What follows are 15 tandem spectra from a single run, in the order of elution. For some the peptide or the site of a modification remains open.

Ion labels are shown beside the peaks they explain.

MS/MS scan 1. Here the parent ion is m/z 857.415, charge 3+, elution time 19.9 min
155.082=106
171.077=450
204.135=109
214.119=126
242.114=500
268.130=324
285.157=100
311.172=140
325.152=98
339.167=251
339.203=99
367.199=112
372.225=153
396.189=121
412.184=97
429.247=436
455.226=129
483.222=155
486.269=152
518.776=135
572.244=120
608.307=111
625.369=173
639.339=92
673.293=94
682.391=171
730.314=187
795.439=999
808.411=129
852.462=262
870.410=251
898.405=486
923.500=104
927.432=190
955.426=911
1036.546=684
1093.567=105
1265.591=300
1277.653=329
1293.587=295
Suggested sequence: none found
Precursor neutral mass: 2569.223 Da

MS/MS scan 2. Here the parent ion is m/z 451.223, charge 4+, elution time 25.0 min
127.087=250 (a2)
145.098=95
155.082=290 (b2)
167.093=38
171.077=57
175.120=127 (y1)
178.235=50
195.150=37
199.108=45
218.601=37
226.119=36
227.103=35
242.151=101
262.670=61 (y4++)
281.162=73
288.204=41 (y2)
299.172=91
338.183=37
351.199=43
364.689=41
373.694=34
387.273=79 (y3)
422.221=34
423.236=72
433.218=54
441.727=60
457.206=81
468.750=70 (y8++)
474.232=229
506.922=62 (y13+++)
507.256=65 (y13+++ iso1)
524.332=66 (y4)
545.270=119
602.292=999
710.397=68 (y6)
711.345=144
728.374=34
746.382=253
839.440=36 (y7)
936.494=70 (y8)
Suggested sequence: GPEPGSH(+57.02)FPEGEHVIR (60%) / (+57.02)-GPEPGSHFPEGEHVIR (5%) / something else (35%)
The peaks do not settle the modification site.
Precursor neutral mass: 1800.863 Da

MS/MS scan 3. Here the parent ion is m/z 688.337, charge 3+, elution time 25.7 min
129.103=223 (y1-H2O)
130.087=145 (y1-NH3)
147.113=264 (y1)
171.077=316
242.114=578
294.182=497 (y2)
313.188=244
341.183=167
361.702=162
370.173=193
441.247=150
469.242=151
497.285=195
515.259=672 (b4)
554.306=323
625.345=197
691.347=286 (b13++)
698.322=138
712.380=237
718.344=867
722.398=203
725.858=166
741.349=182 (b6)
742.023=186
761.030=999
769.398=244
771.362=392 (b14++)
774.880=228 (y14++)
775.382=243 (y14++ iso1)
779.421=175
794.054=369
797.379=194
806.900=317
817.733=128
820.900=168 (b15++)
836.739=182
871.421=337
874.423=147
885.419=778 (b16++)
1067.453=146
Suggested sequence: (+57.02)-SVRDPERPGTSAAC(+57.02)VEFK (30%) / something else (70%)
Precursor neutral mass: 2061.989 Da

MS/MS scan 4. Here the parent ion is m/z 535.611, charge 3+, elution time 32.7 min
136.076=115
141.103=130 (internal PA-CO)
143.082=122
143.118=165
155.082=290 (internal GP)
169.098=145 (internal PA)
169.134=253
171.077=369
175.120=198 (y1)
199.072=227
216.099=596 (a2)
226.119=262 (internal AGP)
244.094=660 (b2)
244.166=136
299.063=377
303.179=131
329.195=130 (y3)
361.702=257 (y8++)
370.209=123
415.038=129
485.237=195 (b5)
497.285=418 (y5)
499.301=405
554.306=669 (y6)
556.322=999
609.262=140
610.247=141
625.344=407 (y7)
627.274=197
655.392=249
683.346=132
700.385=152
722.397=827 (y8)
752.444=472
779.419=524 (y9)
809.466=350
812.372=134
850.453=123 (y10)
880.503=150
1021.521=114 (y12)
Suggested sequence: (+57.02)-GEIGAVGNAGPAGPAGPR (55%) / GE(+57.02)IGAVGNAGPAGPAGPR (15%) / something else (30%)
The peaks do not settle the modification site.
Precursor neutral mass: 1603.811 Da

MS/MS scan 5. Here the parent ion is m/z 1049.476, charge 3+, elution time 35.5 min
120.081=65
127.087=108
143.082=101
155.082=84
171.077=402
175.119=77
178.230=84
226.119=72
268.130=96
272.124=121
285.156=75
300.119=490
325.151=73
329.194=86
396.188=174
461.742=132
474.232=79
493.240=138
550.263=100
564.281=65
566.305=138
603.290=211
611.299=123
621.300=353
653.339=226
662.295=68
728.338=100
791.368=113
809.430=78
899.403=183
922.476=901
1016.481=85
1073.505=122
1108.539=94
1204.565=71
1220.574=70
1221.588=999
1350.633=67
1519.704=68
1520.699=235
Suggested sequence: no reliable match
Precursor neutral mass: 3145.406 Da

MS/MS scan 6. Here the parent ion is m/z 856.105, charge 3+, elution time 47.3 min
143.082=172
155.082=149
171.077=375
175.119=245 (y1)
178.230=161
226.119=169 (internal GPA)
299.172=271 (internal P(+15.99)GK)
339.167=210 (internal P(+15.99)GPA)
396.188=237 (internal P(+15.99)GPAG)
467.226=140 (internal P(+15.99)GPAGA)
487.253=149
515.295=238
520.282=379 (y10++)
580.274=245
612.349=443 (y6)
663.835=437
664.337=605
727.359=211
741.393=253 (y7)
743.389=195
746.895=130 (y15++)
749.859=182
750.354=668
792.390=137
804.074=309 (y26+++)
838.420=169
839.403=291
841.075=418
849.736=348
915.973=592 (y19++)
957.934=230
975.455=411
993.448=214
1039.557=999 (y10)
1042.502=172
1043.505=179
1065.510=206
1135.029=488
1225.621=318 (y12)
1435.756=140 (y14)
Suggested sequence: VGP(+15.99)P(+15.99)GPAGAP(+15.99)GPAGPLGEP(+15.99)GKEGPP(+15.99)GLR (15%) / VGPP(+15.99)GP(+15.99)AGAP(+15.99)GPAGPLGEP(+15.99)GKEGPP(+15.99)GLR (15%) / something else (70%)
The peaks do not settle the modification site.
Precursor neutral mass: 2565.293 Da

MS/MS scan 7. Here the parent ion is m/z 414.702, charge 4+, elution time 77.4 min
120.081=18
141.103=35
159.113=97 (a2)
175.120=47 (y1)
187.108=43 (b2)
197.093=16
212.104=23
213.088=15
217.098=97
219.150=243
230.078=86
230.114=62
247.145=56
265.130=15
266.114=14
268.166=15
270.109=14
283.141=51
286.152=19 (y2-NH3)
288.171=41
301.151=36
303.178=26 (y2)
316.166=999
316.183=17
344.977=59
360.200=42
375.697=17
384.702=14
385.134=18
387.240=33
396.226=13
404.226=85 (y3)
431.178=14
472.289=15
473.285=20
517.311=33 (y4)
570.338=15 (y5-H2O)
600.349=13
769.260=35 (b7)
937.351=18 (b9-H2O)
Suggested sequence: SVEDAQDVSLALTQR with an aluminium ion in place of three protons (+23.958 Da); the site is not settled (40%) / something else (60%)
Precursor neutral mass: 1654.779 Da

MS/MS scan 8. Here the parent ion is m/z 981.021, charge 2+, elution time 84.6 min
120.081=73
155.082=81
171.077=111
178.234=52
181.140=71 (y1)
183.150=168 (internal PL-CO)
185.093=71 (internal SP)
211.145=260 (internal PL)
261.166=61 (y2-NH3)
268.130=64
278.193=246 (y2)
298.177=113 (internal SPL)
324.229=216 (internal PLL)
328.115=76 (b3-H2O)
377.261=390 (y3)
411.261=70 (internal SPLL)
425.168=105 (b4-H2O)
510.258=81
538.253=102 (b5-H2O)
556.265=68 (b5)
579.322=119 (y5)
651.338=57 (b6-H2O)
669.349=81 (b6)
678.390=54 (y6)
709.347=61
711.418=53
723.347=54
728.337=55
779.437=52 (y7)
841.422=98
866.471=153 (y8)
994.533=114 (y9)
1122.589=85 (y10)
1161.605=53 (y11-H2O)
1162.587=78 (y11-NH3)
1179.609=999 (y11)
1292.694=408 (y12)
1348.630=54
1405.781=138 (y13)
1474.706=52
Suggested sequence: EESPLLIGQQSTVSDVPR(+6.02) (99%)
Molecular formula: C77[13C]6H139N23O31
Cleavages seen: 12 of 17
Precursor neutral mass: 1960.027 Da

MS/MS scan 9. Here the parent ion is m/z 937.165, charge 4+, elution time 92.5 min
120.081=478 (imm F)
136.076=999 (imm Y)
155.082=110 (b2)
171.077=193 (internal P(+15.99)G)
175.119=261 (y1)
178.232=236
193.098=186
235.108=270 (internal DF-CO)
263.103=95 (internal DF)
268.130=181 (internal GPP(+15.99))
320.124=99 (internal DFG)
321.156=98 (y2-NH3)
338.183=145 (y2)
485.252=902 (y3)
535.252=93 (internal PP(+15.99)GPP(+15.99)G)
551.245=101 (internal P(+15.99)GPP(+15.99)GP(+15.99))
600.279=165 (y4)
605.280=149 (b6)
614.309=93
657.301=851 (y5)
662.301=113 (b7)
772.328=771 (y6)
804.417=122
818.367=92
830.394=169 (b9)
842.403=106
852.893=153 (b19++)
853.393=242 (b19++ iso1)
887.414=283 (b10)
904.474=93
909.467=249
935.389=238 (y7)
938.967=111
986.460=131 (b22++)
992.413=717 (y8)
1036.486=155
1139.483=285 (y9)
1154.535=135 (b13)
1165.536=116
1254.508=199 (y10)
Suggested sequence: GPQGHQGPAGPP(+15.99)GPP(+15.99)GP(+15.99)P(+15.99)GPP(+15.99)GVSGGGYDFGYDGDFYR (20%) / GPQGHQGPAGPP(+15.99)GP(+15.99)P(+15.99)GPP(+15.99)GPP(+15.99)GVSGGGYDFGYDGDFYR (20%) / something else (60%)
The peaks do not settle the modification site.
Precursor neutral mass: 3744.631 Da

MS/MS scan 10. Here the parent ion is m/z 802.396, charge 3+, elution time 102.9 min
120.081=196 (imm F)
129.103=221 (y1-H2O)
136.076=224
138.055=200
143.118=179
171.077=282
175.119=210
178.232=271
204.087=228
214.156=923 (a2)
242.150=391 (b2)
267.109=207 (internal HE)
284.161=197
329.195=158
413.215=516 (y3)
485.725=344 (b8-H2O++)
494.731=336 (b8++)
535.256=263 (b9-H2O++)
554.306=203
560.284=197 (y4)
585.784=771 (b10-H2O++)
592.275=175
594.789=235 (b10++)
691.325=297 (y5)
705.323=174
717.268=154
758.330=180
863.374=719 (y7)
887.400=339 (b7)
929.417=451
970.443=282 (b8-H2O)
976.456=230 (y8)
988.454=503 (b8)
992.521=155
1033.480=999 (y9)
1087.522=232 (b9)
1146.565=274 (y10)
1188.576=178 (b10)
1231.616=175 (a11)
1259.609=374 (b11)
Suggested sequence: (+57.02)-ALC(+57.02)DRDVTVTAIGIGDMFHEK (60%) / something else (40%)
Precursor neutral mass: 2404.166 Da

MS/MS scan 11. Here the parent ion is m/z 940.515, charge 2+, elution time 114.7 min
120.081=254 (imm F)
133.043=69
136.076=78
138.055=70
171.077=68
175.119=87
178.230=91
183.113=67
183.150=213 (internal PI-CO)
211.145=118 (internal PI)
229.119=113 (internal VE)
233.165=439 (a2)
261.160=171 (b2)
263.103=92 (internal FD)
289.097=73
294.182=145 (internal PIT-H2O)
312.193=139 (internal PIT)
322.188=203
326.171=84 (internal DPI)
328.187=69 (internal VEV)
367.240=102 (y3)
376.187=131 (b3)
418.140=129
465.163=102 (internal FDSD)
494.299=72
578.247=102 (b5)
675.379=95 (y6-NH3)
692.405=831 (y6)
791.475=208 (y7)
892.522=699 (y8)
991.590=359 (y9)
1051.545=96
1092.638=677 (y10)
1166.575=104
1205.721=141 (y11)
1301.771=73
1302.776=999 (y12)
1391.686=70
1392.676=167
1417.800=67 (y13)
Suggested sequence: LFDSDPITVTVPVEVSR(+6.02) (99%)
Molecular formula: C78[13C]6H136N20O28
Cleavages seen: 11 of 16
Precursor neutral mass: 1879.015 Da

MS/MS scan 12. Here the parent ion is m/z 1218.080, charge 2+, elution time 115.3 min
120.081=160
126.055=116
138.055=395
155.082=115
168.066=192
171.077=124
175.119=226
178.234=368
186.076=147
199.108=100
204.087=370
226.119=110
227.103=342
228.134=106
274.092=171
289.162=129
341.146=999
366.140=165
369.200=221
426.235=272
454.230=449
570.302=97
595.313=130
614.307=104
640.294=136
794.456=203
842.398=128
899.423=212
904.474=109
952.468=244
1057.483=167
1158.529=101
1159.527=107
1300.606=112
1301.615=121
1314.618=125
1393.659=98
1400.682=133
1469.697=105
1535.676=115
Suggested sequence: unassigned
Precursor neutral mass: 2434.145 Da

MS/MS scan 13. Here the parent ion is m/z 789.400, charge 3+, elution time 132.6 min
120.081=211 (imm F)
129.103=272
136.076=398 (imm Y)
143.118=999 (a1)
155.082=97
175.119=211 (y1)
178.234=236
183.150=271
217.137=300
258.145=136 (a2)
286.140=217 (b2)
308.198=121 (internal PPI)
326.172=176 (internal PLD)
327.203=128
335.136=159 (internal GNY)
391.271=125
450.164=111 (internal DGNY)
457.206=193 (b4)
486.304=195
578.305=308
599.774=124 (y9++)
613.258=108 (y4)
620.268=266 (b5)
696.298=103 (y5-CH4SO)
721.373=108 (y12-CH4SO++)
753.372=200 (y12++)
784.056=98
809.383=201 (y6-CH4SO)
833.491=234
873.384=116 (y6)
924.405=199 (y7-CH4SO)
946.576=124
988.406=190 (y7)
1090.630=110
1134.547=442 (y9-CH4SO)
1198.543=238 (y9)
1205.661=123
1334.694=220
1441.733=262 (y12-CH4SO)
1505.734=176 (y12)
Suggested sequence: (+57.02)-LDGNYLKPPIPLDLM(+15.99)MC(+57.02)FR (70%) / something else (30%)
Precursor neutral mass: 2365.178 Da

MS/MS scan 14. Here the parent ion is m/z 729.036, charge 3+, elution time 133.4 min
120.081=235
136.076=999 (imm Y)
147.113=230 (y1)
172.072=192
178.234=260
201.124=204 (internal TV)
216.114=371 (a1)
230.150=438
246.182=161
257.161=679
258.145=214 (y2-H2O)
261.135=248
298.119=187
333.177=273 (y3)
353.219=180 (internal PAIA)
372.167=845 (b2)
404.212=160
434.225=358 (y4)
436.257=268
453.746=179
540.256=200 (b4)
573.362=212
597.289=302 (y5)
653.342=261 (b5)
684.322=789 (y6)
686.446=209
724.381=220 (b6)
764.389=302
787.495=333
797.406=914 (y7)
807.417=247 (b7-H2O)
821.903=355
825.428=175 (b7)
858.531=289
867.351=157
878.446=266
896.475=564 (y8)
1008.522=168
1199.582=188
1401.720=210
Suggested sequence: (+57.02)-WQPAIATVDSYVISYTGEK (75%) / something else (25%)
Precursor neutral mass: 2184.086 Da

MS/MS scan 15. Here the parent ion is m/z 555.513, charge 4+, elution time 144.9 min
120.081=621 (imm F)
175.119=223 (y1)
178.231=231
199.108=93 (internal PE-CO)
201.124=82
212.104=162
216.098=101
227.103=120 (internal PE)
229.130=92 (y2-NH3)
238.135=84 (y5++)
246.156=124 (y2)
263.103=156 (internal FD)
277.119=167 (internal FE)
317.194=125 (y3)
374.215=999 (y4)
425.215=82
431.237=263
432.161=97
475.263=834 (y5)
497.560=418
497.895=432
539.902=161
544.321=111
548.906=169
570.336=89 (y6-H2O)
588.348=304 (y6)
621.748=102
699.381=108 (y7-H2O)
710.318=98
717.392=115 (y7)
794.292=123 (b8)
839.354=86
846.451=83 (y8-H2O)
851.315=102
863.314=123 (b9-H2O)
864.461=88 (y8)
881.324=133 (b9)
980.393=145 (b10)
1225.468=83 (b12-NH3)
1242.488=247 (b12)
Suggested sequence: IPESGGDNSVFDIFELTGAAR with an aluminium ion in place of three protons (+23.958 Da); the site is not settled (90%)
Precursor neutral mass: 2218.023 Da

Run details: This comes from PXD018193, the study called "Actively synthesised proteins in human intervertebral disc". Material from Homo sapiens was analysed. Sample details: material: annulus fibrosus; clinical group: adolescent idiopathic scoliosis (young, non-degenerated); treatment: ex vivo explant culture with heavy arginine and lysine in hypoxia (1% oxygen); time: 7 days; medium: arginine- and lysine-free alpha-MEM with 10% dialysed FBS, Arg6 and Lys4. Proteins were subjected to digestion with trypsin. Spectra were recorded on Orbitrap Fusion Lumos using HCD fragmentation.